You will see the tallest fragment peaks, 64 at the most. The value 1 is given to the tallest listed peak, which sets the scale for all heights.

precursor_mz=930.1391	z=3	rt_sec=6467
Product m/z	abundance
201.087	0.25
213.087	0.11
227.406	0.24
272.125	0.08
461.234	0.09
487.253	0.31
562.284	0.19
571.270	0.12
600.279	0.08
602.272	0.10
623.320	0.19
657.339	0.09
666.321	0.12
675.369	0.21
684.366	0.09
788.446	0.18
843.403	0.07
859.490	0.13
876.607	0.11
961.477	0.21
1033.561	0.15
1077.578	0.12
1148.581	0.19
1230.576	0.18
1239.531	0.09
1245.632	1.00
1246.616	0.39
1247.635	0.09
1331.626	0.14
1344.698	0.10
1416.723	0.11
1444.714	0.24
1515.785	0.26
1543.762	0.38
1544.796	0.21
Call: AEAESFGIRPGDTIVPDSSAILTANEK (confidence 0.99)
Mods: none | Formula: C120H194N32O44 | Precursor mass error: +1.0 ppm | Matched intensity: 70% | Cleavages seen: 15 of 26 | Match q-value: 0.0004 | Taxon: Streptococcus pneumoniae
Ions assigned: b2 at 201.087, PD internal at 213.087, b3 at 272.125, y4 at 461.234, y5 at 562.284, PDSSAI internal at 571.270, y12++ at 623.320, b13++ at 666.321, y6 at 675.369, y7 at 788.446, y8 at 859.490, b9 at 961.477, y10 at 1033.561, y21++ at 1077.578, y11 at 1148.581, b12 at 1230.576, y12 at 1245.632, b13 at 1331.626, y13 at 1344.698, b14 at 1444.714, a15 at 1515.785, b15 at 1543.762

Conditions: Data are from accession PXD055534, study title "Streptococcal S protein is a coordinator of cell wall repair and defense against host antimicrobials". Sample origin: Streptococcus pneumoniae D39. Cells grown in C+Y to OD600 0.2, detergent lysis and sonication, GFP-Trap pull-down; on-bead miST digestion (deoxycholate, chloroacetamide, Trypsin/LysC), SCX desalting; LC-MS/MS on Orbitrap Exploris 480. Conditions of this sample: strain: D39; material: cell lysate; medium: C+Y medium; time: exponential phase (OD600 0.2); extract: GFP-Trap pull-down. The sample was digested using trypsin. Analysis was carried out on Orbitrap Exploris 480.